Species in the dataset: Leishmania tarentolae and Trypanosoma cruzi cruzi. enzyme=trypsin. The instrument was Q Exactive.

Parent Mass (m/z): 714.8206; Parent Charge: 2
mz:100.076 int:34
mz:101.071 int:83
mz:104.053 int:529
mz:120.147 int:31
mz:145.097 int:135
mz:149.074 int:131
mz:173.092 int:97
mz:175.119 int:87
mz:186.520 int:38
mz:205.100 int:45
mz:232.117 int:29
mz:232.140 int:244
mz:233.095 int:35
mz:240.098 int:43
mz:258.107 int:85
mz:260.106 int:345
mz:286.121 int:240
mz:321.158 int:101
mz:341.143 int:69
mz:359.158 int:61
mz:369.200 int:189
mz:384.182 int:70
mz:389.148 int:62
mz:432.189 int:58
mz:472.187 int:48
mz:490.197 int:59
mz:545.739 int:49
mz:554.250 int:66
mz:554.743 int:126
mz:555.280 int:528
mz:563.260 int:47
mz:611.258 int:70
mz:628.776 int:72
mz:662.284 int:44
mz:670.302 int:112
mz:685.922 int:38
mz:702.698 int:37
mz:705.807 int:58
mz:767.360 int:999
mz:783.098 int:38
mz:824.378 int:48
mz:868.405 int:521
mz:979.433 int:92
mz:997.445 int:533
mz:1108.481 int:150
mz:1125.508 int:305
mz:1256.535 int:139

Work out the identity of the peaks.
175.119 (y1); 232.140 (y2); 369.200 (y3); 555.280 (y4); 670.302 (y5); 767.360 (y6); 384.182 (y6(2+)); 868.405 (y7); 997.445 (y8); 1125.508 (y9); 563.260 (y9(2+)); 1256.535 (y10); 628.776 (y10(2+)); 173.092 (b2); 432.189 (b4); 662.284 (b6); 979.433 (y8-H2O); 1108.481 (y9-NH3); 554.250 (y9-H2O(2+)); 554.743 (y9-NH3(2+)); 286.121 (b3-H2O); 145.097 (a2); 705.807 (prec-H2O(2+)); 205.100 (internal-TM-CO); 233.095 (internal-TM); 240.098 (internal-QE-H2O); 258.107 (internal-QE); 260.106 (internal-MQ); 341.143 (internal-QET-H2O); 359.158 (internal-QET); 389.148 (internal-MQE); 490.197 (internal-TMQE); 101.071 (imm Q); 104.053 (imm M)

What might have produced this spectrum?
ATMQETPDWHGR, 99%

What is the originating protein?
C2H2-type domain-containing protein (C3747_47g115, A0A2V2VRK2, Trypanosoma cruzi), residues 139 to 150 (not unique: other genes encoding it, 1).

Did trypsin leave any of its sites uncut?
No missed sites.